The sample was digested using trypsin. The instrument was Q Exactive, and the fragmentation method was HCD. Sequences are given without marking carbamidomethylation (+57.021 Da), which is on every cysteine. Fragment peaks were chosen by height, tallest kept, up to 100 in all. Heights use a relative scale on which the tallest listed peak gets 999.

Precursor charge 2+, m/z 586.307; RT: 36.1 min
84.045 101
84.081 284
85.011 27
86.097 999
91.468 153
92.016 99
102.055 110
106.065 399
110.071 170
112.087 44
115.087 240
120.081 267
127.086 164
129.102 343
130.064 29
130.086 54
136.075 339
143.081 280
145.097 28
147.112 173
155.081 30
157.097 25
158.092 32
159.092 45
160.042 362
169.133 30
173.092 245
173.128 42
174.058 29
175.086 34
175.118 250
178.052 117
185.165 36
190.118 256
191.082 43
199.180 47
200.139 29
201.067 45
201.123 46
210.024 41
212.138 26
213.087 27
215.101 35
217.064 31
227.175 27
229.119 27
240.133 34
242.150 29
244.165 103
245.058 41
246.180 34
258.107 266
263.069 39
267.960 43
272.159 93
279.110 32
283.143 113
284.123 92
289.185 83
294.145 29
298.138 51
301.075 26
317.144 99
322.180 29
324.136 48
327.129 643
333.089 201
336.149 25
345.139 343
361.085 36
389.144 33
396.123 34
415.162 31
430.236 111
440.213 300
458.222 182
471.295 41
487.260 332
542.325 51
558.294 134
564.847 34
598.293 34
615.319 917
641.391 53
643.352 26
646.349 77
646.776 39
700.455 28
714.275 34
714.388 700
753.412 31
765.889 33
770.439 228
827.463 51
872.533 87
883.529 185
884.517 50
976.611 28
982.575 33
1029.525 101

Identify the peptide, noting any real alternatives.
  [Carbamyl]-VDSLVGAGPASR: fairly confident, 90%

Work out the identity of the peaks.
86.097 [immonium L/I], 615.319 [y7], 714.388 [y8], 327.129 [b3-18], 129.102 [VG-28 internal], 345.139 [b3], 487.260 [y5], 440.213 [b4-18], 143.081 [b1], 258.107 [b2], 175.118 [y1], 115.087 [a1], 458.222 [b4], 127.086 [GP-28 internal], 558.294 [y6], 430.236 [y4], 1029.525 [y11], 317.144 [a3], 827.463 [y9], 201.123 [SL internal], 112.087 [immonium R-17], 173.128 [SL-28 internal], 598.293 [y7-17], 158.092 [y1-17], 155.081 [GP internal], 157.097 [VG internal]

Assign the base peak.
The signal at m/z 86.097 is annotated immonium L/I: the immonium ion of leucine or isoleucine.

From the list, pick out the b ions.
b1, b2, b3 and b4.

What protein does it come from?
Endosialin (CD248, Q9HCU0), residues 70 to 81.